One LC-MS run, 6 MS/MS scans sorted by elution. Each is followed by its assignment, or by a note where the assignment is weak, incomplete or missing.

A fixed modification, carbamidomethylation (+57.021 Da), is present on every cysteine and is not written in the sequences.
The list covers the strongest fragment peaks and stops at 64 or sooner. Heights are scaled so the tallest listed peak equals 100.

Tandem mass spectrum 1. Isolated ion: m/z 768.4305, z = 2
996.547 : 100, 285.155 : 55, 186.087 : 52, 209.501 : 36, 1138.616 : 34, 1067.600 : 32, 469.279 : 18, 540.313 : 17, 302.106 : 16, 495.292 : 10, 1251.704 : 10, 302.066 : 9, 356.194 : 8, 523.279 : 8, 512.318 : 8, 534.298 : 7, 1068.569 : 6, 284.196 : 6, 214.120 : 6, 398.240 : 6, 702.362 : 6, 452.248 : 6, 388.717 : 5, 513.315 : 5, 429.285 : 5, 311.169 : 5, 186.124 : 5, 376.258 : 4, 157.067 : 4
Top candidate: GQVLAAPGSIETHKK (90%)
Modified residues: none
Error: -0.2 ppm
From protein: Elongation factor Tu (tuf, A0A3S6QPR2)
Measured neutral mass: 1534.846 Da
Residues whose order the peaks leave open: G1-Q2, P7-E11, T12-K15
Interpreted peaks:
186.087 b2
284.196 int(VLA)
285.155 b3
398.240 b4
452.248 b5-17
469.279 b5
512.318 a6
513.315 y4
534.298 y10^2
540.313 b6
996.547 y9
1138.616 y11
1251.704 y12

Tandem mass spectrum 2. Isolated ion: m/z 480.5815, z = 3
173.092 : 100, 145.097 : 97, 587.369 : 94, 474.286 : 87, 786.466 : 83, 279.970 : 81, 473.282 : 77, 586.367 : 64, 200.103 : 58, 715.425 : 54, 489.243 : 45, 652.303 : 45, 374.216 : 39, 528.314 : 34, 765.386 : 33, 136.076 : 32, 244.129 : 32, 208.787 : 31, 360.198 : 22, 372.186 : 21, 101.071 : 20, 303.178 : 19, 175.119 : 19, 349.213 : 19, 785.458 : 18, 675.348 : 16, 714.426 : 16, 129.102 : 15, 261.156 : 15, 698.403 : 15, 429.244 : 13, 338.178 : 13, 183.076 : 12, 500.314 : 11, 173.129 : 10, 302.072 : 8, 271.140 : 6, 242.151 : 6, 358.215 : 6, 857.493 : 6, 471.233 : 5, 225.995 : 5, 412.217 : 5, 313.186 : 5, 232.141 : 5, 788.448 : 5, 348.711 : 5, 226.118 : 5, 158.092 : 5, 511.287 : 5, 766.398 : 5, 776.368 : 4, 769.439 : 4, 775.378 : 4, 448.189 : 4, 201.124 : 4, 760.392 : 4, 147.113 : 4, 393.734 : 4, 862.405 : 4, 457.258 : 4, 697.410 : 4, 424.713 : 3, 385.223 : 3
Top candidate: KVSNVM[Oxidation]LYEQGR (99%)
Modified residues: oxidation on M6
Error: -0.8 ppm
From protein: Phenylalanine--tRNA ligase beta subunit (pheT, A0A3Q8C9C8)
Measured neutral mass: 1438.723 Da
Residues whose order the peaks leave open: K1-N4
Interpreted peaks:
101.071 imm. Q
136.076 imm. Y
158.092 y1-17
175.119 y1
232.141 y2
338.178 b6^2
360.198 y3
412.217 b4-17
429.244 b4
448.189 int(SNVM[Oxidation])
471.233 y4-18
489.243 y4
511.287 b5-17
528.314 b5
652.303 y5
675.348 b6
765.386 y6
Looks chimeric with: TAAQIVAGAR, 2+, precursor 479.28. Ions: b2 173.092, b3 244.129, y3 303.178, b4 372.186, y4 374.216, y5 473.282, y6 586.367, y7 714.426, y8 785.458

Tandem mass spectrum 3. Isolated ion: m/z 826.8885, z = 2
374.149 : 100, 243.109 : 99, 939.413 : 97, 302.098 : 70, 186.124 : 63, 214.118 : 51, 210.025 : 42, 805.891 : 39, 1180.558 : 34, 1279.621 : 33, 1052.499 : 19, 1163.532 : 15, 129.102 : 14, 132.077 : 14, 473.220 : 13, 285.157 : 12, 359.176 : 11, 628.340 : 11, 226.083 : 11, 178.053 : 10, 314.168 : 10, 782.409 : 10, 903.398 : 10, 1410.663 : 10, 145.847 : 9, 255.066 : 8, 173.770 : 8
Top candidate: NQMVQLPNDAHEEK (90%)
Modified residues: none
Error: +0.0 ppm
From protein: LemA family protein (BSQ49_02515, A0A3Q8CSC3)
Measured neutral mass: 1651.762 Da
Residues whose order the peaks leave open: N1-Q2, P7-K14
Interpreted peaks:
129.102 y1-18
226.083 b2-17
243.109 b2
359.176 int(QMV)
374.149 b3
473.220 b4
939.413 y8
1052.499 y9
1163.532 y10-17
1180.558 y10
1279.621 y11
1410.663 y12

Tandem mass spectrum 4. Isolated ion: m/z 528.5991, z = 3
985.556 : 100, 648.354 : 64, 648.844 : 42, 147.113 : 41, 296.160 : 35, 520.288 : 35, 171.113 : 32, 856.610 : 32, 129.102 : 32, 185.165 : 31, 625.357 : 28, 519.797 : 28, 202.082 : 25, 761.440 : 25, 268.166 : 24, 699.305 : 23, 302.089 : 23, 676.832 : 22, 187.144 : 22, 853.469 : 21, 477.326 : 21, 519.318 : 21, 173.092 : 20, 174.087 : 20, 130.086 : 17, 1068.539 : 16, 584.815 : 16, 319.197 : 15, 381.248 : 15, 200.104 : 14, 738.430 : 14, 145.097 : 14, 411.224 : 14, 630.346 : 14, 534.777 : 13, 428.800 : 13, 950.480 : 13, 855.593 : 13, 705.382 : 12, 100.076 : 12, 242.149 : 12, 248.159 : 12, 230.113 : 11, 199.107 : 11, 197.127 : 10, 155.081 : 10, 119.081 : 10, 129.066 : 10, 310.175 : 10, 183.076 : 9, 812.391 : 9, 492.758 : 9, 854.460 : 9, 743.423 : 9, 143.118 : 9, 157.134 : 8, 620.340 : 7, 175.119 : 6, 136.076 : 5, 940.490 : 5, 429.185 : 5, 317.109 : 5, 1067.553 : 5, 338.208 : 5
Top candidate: LVNQGM[Oxidation]ILGDNHEK (60%)
Measured neutral mass: 1582.775 Da
Interpreted peaks:
129.102 y1-18
130.086 y1-17
147.113 y1
185.165 a2
310.175 b3-17
699.305 y6
812.391 y7

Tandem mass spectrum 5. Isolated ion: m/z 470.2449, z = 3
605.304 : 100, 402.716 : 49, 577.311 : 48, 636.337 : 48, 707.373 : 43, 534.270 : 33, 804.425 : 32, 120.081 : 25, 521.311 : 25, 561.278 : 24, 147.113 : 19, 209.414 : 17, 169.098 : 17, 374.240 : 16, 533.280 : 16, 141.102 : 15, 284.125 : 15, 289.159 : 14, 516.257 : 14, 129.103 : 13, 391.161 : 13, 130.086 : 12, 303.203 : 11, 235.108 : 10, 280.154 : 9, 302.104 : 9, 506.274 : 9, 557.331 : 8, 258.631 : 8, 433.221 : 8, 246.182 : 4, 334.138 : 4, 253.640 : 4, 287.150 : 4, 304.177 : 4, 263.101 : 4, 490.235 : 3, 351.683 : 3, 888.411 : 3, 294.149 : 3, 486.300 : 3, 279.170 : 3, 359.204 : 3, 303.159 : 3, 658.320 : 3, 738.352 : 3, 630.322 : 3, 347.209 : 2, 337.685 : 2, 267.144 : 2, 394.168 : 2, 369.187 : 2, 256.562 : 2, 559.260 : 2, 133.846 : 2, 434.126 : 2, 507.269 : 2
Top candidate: FRETAPADFAGVK (99%)
Modified residues: none
Error: -1.3 ppm
From protein: Phosphoglucomutase (BSQ49_03095, A0A3Q8C8Z5)
Measured neutral mass: 1407.713 Da
Residues whose order the peaks leave open: F1-R2
Interpreted peaks:
120.081 imm. F
129.103 y1-18
130.086 y1-17
141.102 int(AP-28)
147.113 y1
169.098 int(AP)
235.108 int(DF-28)
246.182 y2
258.631 b4-18^2
263.101 int(DF)
284.125 int(PAD)
287.150 b2-17
294.149 b5-18^2
303.159 b5^2
303.203 y3
304.177 b2
334.138 int(ADF)
351.683 b6^2
369.187 y11^3
374.240 y4
391.161 int(DFAG)
402.716 y8^2
433.221 b3
506.274 a4
516.257 b4-18
521.311 y5
534.270 b4
577.311 a5
605.304 b5
636.337 y6
707.373 y7
804.425 y8

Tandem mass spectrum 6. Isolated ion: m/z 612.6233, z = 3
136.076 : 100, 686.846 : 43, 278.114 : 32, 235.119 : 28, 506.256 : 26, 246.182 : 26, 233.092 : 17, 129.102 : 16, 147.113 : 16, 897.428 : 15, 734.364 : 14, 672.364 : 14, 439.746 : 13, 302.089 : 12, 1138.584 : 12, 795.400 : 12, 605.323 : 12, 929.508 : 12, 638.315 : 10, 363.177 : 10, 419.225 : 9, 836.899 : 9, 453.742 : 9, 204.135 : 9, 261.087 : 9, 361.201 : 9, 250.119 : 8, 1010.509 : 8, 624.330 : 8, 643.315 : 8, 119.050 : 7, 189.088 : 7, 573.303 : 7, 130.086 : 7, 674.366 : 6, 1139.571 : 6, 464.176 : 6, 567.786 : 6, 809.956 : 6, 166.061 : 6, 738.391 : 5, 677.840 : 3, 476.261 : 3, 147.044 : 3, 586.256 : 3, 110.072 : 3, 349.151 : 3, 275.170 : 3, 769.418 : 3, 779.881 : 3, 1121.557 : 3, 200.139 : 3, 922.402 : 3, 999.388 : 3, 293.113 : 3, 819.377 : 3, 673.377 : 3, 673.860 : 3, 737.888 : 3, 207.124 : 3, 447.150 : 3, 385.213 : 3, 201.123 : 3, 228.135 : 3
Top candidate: YNADPHQLYEVSGSAGK (99%)
Modified residues: none
Error: -0.3 ppm
From protein: Quinone-dependent D-lactate dehydrogenase (dld, A0A3Q8CZ26)
Measured neutral mass: 1834.848 Da
Residues whose order the peaks leave open: G13-S14
Interpreted peaks:
110.072 imm. H
129.102 y1-18
130.086 y1-17
136.076 imm. Y
147.113 y1
204.135 y2
207.124 int(PH-28)
235.119 int(PH)
250.119 a2
261.087 b2-17
275.170 y3
278.114 b2
293.113 int(YE)
349.151 b3
363.177 int(PHQ)
419.225 y5
447.150 b4-17
464.176 b4
476.261 int(PHQL)
506.256 y6
605.323 y7
638.315 y12^2
677.840 y13-18^2
686.846 y13^2
734.364 y8
779.881 y15^2
836.899 y16^2
897.428 y9
922.402 b8-17
1010.509 y10
1121.557 y11-17
1138.584 y11

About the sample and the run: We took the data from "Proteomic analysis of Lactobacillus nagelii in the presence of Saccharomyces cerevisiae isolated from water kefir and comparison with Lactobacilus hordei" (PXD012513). The sample: organism: Liquorilactobacillus hordei; strain: TMW 1.1822; material: whole culture cells; treatment: none (single culture); time: 10 hour; medium: water kefir medium. The peptides result from digestion with trypsin. Data were collected with HCD fragmentation on Q Exactive HF.